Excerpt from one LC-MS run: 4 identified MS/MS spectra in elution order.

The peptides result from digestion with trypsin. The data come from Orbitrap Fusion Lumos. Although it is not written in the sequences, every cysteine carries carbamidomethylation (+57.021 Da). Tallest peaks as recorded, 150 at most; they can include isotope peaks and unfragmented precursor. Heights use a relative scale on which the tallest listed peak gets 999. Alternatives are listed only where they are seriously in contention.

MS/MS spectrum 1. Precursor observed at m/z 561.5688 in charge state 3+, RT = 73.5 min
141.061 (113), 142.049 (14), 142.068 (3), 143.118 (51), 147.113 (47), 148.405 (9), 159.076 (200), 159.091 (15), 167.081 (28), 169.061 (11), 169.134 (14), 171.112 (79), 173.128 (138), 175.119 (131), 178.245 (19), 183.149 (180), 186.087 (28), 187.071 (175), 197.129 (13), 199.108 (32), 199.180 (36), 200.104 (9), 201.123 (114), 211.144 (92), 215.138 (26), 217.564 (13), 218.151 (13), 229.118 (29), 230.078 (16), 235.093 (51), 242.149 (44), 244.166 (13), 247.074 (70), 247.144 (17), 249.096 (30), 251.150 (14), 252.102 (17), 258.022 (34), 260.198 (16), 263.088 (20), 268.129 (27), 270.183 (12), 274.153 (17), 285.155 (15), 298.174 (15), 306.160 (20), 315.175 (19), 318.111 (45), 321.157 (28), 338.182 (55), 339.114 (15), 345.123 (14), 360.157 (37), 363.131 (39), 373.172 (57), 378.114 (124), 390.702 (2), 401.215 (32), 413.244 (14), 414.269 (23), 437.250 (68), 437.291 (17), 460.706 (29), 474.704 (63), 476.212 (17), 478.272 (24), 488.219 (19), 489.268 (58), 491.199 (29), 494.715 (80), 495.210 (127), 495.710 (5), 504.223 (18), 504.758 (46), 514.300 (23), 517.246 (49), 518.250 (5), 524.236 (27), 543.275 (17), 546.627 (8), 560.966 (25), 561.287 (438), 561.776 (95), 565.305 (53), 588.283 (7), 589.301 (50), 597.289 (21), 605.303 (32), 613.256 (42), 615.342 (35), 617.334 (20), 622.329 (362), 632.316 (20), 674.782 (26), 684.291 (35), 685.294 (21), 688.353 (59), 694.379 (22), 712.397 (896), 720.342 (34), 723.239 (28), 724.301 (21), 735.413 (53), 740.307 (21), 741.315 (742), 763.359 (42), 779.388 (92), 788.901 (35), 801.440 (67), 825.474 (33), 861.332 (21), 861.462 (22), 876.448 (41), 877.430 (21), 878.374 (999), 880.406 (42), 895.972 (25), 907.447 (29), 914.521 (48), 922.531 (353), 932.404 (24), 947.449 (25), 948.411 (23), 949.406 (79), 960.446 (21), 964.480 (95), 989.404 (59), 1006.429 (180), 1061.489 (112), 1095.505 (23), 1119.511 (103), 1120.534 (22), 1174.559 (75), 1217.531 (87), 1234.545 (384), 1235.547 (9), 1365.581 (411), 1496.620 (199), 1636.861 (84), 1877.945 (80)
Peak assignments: a2+ 159.076, b2-H2O+ 169.061, y1+ 175.119, b2+ 187.071, internal DL-CO 201.123, internal DL 229.118, internal MM-CO 235.093, internal LQ 242.149, internal MD 247.074, internal MM 263.088, y2+ 306.160, b3+ 318.111, internal MDL 360.157, internal MMD 378.114, internal MDLQ 488.219, b9-H2O++ 491.199, y8-NH3++ 495.210, y8-NH3++ M+1 495.710, y4+ 613.256, y11-NH3++ 674.782, y5+ 684.291, y5+ M+1 685.294, y12-NH3++ 740.307, y6+ 741.315, y7+ 878.374, y8-NH3+ 989.404, y8+ 1006.429, y9+ 1119.511, y10+ 1234.545, y10+ M+1 1235.547, y11+ 1365.581, y12+ 1496.620
Suggested sequence: GEMMDLQHGACFMR (confidence 99%)
Mods: only the fixed ones; Chemical formula: C68H107N21O21S4; Share of listed intensity explained: 43%; Neutral mass: 1681.685 Da
Further peaks fit a co-eluting peptide: LISM(+15.99)QMGGDLGQVYR (3+), giving y2+ 338.182, y3+ 437.250, y4+ 565.305, b5+ 589.301, y5+ 622.329, b6+ 720.342, y6+ 735.413, b9+ 949.406, y9+ 964.480

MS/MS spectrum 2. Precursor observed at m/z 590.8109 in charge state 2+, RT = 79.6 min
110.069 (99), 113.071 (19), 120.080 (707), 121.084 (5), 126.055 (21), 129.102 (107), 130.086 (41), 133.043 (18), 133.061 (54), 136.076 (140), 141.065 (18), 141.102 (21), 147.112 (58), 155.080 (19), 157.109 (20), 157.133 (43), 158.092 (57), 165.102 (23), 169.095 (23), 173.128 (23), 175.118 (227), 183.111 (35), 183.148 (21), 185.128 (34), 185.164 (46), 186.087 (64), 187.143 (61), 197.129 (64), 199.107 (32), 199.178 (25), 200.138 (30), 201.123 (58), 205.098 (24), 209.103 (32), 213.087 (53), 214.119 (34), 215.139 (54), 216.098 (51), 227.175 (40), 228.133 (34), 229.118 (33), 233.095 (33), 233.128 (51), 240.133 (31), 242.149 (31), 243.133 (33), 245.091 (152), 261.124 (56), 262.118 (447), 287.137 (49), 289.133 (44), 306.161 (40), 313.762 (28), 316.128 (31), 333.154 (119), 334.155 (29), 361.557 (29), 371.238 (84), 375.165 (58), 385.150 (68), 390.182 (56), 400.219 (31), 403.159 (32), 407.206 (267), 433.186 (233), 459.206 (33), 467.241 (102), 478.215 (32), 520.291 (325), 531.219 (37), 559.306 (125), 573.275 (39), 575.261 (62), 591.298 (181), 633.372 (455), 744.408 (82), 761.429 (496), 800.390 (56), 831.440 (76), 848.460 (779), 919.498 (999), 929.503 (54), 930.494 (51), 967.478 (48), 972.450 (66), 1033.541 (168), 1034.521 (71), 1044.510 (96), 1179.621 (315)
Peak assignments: immonium F 120.080, immonium F M+1 121.084, y1-H2O+ 157.109, y1-NH3+ 158.092, y1+ 175.118, internal NA 186.087, internal IT-CO 187.143, internal IT-H2O 197.129, internal LI-CO 199.178, internal TM-CO 205.098, internal IT 215.139, internal SQ 216.098, internal LI 227.175, internal TM 233.095, internal QL 242.149, b2-NH3+ 245.091, b2+ 262.118, y2-NH3+ 289.133, y2+ 306.161, b3-NH3+ 316.128, b3+ 333.154, b3+ M+1 334.155, y3-NH3+ 390.182, internal ASQL 400.219, b4-NH3+ 403.159, y3+ 407.206, y4+ 520.291, b5-NH3+ 531.219, y5+ 633.372, y6-NH3+ 744.408, y6+ 761.429, y7-NH3+ 831.440, y7+ 848.460, y8+ 919.498, y9+ 1033.541
Suggested sequence: FNASQLITMR (confidence 99%)
Mods: none; Chemical formula: C51H85N15O15S; Share of listed intensity explained: 66%; Neutral mass: 1179.607 Da

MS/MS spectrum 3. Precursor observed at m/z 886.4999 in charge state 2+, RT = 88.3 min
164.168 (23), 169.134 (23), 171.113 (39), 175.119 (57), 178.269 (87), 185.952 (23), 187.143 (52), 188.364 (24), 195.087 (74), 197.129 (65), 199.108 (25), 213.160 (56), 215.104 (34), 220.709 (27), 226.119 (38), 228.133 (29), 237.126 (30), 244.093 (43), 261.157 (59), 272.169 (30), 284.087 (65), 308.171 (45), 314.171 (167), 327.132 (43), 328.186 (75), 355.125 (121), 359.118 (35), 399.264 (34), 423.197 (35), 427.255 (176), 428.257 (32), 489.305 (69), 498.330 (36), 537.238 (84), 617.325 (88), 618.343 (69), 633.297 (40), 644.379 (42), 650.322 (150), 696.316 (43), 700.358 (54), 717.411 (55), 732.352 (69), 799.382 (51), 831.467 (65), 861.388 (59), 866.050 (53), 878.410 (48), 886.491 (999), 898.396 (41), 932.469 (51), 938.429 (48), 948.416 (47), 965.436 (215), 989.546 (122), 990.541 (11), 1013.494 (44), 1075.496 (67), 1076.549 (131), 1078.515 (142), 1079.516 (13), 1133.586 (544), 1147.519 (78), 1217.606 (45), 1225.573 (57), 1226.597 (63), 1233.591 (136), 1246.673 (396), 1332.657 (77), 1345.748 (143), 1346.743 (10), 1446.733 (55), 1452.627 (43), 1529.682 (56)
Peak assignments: y1+ 175.119, b2+ 215.104, internal GIG 228.133, b3+ 314.171, internal DVI 328.186, b4+ 427.255, b4+ M+1 428.257, y7+ 717.411, y9+ 831.467, y11+ 989.546, y11+ M+1 990.541, y12+ 1076.549, y13+ 1133.586, y14+ 1246.673, y15+ 1345.748, y15+ M+1 1346.743
Suggested sequence: VDVIVIGSGTGGTITGIGR (confidence 99%)
Mods: none; Chemical formula: C76H134N22O26; Share of listed intensity explained: 32%; Neutral mass: 1770.985 Da

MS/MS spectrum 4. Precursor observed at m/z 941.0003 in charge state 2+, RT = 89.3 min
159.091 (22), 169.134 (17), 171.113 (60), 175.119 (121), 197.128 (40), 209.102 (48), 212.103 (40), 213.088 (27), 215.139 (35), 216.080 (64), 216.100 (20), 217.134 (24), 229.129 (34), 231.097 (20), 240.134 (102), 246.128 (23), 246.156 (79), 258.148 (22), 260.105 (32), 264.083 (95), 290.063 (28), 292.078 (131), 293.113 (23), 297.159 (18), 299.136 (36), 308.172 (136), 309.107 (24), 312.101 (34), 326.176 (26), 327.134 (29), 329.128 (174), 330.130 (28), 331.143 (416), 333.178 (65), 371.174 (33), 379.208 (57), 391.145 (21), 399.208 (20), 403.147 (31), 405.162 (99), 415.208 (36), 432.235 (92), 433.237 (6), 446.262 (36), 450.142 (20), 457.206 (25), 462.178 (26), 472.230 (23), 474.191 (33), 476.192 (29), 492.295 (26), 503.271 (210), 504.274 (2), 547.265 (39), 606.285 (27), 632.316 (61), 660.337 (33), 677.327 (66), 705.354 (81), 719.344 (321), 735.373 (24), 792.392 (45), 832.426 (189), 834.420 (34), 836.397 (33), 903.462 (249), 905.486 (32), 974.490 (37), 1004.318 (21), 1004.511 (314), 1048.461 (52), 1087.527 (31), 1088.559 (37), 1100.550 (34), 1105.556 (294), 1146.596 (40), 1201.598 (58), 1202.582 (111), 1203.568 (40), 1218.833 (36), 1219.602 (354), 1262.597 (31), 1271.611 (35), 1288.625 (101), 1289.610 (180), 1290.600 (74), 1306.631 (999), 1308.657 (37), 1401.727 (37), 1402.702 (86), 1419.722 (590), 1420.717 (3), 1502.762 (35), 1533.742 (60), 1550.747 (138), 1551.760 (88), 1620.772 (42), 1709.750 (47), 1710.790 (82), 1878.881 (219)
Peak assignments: b2+ 171.113, y2-H2O+ 258.148, b3+ 308.172, y3+ 333.178, b4+ 379.208, y4+ 446.262, b5+ 492.295, y5+ 606.285, y6+ 677.327, b7+ 735.373, b8+ 792.392, b9+ 905.486, b10-H2O+ 974.490, y11+ 1146.596, y14+ 1502.762
Suggested sequence: VAHALDQGLSVIACIGEK (confidence 90%)
Mods: only the fixed ones; Chemical formula: C81H137N23O26S; Share of listed intensity explained: 8%; Neutral mass: 1879.986 Da
Further peaks fit a co-eluting peptide: AVCMLSNTTAISEAWAR (2+), giving y1+ 175.119, y2+ 246.156, b3+ 331.143, y3+ 432.235, y4+ 503.271, y5+ 632.316, y6+ 719.344, y7+ 832.426, y8+ 903.462, y9+ 1004.511, y10+ 1105.556, y11+ 1219.602, y12+ 1306.631, y13+ 1419.722, y15+ 1710.790